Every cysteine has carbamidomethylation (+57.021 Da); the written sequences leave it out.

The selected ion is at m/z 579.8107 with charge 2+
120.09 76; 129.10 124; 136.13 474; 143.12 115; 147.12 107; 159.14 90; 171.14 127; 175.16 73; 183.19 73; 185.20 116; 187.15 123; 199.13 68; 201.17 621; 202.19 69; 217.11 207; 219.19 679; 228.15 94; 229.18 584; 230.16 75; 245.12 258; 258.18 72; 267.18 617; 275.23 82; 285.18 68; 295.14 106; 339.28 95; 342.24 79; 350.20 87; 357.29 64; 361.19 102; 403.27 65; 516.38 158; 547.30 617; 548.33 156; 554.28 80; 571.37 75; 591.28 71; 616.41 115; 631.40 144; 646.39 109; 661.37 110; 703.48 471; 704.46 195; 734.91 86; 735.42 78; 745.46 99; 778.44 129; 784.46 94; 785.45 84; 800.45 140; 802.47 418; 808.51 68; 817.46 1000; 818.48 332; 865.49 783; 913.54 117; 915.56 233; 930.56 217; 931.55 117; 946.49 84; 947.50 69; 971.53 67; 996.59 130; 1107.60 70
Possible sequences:
* DLLNGVGESVR - confident, 99%
Mods: none
Calculated monoisotopic mass: 1157.6041 Da
Precursor error: +2.4 ppm
Backbone bonds with an ion: 7 of 10
Protein match: GMP synthase [glutamine-hydrolyzing] (guaA, A9A5Z1)
Species: Nitrosopumilus maritimus
Measured neutral mass: 1157.607 Da
Explained peaks:
120.09 76 "unassigned"; 129.10 124 "unassigned"; 136.13 474 "unassigned"; 143.12 115 "unassigned"; 147.12 107 "unassigned"; 159.14 90 "unassigned"; 171.14 127 "unassigned"; 175.16 73 "y1+"; 183.19 73 "unassigned"; 185.20 116 "unassigned"; 187.15 123 "unassigned"; 199.13 68 "unassigned"; 201.17 621 "a2+"; 202.19 69 "unassigned"; 217.11 207 "unassigned"; 219.19 679 "unassigned"; 228.15 94 "unassigned"; 229.18 584 "b2+"; 230.16 75 "unassigned"; 245.12 258 "unassigned"; 258.18 72 "unassigned"; 267.18 617 "unassigned"; 275.23 82 "unassigned"; 285.18 68 "unassigned"; 295.14 106 "unassigned"; 339.28 95 "unassigned"; 342.24 79 "b3+"; 350.20 87 "unassigned"; 357.29 64 "unassigned"; 361.19 102 "y3+"; 403.27 65 "unassigned"; 516.38 158 "unassigned"; 547.30 617 "y5+"; 548.33 156 "y5+ M+1"; 554.28 80 "unassigned"; 571.37 75 "unassigned"; 591.28 71 "unassigned"; 616.41 115 "unassigned"; 631.40 144 "unassigned"; 646.39 109 "y6+"; 661.37 110 "unassigned"; 703.48 471 "y7+"; 704.46 195 "y7+ M+1"; 734.91 86 "unassigned"; 735.42 78 "unassigned"; 745.46 99 "unassigned"; 778.44 129 "unassigned"; 784.46 94 "unassigned"; 785.45 84 "unassigned"; 800.45 140 "y8-NH3+"; 802.47 418 "unassigned"; 808.51 68 "unassigned"; 817.46 1000 "y8+"; 818.48 332 "y8+ M+1"; 865.49 783 "unassigned"; 913.54 117 "y9-NH3+"; 915.56 233 "unassigned"; 930.56 217 "y9+"; 931.55 117 "y9+ M+1"; 946.49 84 "unassigned"; 947.50 69 "unassigned"; 971.53 67 "unassigned"; 996.59 130 "unassigned"; 1107.60 70 "unassigned"

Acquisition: Sample: Nitrosopumilus maritimus SCM1. Sample details: strain: SCM1; material: whole cells; medium: trace metal clean medium with 1 mM ammonia. Digest: trypsin. The data come from Orbitrap Fusion. MS2 resolution: low (0.5 m/z tolerance).